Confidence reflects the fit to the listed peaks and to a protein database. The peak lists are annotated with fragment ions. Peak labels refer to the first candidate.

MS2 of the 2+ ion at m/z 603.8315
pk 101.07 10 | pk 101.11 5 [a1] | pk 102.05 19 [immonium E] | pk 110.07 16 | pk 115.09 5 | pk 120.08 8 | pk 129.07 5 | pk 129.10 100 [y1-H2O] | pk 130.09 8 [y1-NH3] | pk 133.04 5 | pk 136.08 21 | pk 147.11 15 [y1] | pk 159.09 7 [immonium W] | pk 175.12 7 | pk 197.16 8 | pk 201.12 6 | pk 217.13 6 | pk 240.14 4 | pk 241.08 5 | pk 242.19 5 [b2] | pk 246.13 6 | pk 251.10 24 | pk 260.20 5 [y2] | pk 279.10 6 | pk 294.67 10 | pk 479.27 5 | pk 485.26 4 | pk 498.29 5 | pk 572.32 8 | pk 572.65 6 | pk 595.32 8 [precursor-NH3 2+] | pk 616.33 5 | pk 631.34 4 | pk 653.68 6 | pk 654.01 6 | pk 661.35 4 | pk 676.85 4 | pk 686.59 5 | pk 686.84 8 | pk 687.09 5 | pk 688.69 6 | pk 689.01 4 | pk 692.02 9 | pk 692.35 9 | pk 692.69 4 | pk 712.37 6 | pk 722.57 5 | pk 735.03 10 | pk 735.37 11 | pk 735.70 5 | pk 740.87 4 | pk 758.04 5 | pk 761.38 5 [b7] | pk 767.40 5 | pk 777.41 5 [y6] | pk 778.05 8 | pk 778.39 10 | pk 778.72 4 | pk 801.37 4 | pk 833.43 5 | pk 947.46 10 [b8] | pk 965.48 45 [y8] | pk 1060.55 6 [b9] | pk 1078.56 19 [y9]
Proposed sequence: KIGMTETWLK (99%)
Modifications: none
Chemical formula: C55H91N13O15S
Error: +0.5 ppm
Share of listed intensity explained: 43%
Cleavages seen: 6 of 9
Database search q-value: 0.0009
Precursor neutral mass: 1205.648 Da

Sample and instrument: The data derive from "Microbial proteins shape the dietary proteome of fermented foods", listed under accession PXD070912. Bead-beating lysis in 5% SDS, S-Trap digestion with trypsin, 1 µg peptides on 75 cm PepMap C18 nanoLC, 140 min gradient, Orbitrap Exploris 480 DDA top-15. Experimental condition: material: tempeh; extract: SDS lysate, S-Trap tryptic peptides. Proteins were proteolysed with trypsin. Data were collected with HCD fragmentation on Orbitrap Exploris 480.